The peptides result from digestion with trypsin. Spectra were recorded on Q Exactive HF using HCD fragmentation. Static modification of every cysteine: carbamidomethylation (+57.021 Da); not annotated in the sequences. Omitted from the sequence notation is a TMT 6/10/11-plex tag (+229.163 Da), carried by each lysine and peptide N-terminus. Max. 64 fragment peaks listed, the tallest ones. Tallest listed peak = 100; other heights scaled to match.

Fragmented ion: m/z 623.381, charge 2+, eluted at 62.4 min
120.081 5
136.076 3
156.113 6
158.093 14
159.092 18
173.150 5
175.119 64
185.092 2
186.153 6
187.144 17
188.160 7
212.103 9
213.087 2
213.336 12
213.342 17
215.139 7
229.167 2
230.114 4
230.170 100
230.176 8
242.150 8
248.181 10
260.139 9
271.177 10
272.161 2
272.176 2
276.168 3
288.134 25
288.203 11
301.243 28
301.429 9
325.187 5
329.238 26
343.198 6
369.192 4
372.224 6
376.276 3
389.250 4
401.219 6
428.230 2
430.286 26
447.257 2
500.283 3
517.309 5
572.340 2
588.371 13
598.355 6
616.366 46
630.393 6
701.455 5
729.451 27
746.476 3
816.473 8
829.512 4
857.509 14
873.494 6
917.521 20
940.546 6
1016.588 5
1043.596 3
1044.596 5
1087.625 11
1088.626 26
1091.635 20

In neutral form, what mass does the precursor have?
1244.747 Da = 2 × (m/z − 1.00728).

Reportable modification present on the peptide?
No modifications to list.

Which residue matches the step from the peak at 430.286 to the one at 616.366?
Gap: 186.080 | Match: tryptophan (W) | Residue mass: 186.079

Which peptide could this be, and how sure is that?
{"VTWLQTIR": 0.99}

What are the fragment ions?
158.093 is y1-NH3; 159.092 is imm W; 175.119 is y1; 187.144 is int. TI-CO; 212.103 is int. QT-H2O; 215.139 is int. TI; 230.114 is int. QT; 230.170 is intact tag; 242.150 is int. LQ; 260.139 is int. TW-CO; 271.177 is y2-NH3; 288.134 is int. TW; 288.203 is y2; 301.243 is a1; 325.187 is int. LQT-H2O; 329.238 is b1; 343.198 is int. LQT; 372.224 is y3-NH3; 389.250 is y3; 401.219 is int. TWL; 428.230 is int. WLQ; 430.286 is b2; 500.283 is y4-NH3; 517.309 is y4; 588.371 is a3; 598.355 is b3-H2O; 616.366 is b3; 630.393 is y5; 701.455 is a4; 729.451 is b4; 816.473 is y6; 829.512 is a5; 857.509 is b5; 917.521 is y7; 940.546 is b6-H2O

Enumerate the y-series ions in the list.
y1, y2, y3, y4, y5, y6 and y7.

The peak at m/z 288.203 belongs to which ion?
The peak at m/z 288.203 is y2: the last 2 residues (IR), charge 1+.